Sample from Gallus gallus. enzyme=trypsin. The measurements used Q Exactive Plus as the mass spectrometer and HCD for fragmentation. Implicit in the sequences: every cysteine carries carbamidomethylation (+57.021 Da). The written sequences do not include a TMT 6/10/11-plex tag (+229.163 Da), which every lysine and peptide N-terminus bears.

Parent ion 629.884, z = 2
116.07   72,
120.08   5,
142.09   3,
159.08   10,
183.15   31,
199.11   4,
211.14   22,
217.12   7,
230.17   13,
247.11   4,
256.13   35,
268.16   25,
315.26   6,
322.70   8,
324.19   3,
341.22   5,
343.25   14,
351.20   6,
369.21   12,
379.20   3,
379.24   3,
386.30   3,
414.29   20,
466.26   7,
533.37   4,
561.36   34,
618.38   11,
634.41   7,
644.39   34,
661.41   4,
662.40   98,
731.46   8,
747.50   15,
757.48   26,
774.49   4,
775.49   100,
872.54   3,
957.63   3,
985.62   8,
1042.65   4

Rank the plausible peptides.
* LAFTLPLGTP [0.99]

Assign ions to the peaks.
116.07 y(1) +P
217.12 y(2) +T
343.25 b(1) +L
414.29 b(2) +A
561.36 b(3) +F
662.40 b(4) +T
775.49 b(5) +L
872.54 b(6) +P
985.62 b(7) +L
1042.65 b(8) +G
199.11 y(2)-H2O
256.13 y(3)-H2O
369.21 y(4)-H2O
466.26 y(5)-H2O
644.39 b(4)-H2O
757.48 b(5)-H2O
315.26 a(1)
386.30 a(2)
533.37 a(3)
634.41 a(4)
747.50 a(5)
957.63 a(7)
159.08 int GT
183.15 int LP-CO
211.14 int LP
268.16 int PLG
120.08 imm(F)
230.17 cleaved tag

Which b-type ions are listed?
b1, b2, b3, b4, b5, b6, b7 and b8.

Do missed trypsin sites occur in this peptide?
It has none.

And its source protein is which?
Gamma-secretase subunit PEN-2 (PSENEN, A0A8V0X5P8), residues 117 to 126.